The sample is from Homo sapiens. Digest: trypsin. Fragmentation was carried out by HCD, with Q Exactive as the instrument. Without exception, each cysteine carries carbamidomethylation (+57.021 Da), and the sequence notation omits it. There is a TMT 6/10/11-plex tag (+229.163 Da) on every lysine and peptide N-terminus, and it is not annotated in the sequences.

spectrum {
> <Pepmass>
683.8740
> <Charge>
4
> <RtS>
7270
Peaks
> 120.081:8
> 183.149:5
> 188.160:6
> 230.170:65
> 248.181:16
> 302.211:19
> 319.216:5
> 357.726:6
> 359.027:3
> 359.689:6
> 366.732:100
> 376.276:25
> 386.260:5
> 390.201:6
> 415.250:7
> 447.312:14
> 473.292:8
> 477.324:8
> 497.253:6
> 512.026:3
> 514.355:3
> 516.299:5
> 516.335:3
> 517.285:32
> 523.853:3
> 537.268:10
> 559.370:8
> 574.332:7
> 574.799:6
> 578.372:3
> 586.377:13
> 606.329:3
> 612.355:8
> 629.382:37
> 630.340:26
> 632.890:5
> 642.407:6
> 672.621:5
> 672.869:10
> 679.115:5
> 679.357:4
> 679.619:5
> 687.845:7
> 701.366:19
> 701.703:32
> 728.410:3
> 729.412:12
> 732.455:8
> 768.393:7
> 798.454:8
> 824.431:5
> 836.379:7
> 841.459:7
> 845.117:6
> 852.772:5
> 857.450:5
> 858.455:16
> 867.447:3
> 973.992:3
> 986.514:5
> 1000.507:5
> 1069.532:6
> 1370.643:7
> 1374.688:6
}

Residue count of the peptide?
Number of residues: 18.

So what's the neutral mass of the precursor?
By the relation M = (m/z − 1.00728) × 4, M is 2731.467 Da.

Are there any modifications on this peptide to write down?
Yes, the peptide is modified: oxidation on M10 and oxidation on M12.

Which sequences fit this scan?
{"NATNVEQSFM[Oxidation]TM[Oxidation]AAEIKK": "probable, 90%"}

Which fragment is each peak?
230.170 cleaved tag; 701.703 y14+++; 630.340 b4; 376.276 y1; 858.455 b6; 729.412 b5; 559.370 y6++; 120.081 Imm-F; 415.250 b2; 679.619 prec-NH3++++; 632.890 y7++; 516.299 b3; 986.514 b7; 523.853 y5++

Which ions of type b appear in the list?
b2, b3, b4, b5, b6 and b7.

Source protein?
Ras-related protein Rab-1A (RAB1A, P62820), residues 157 to 174.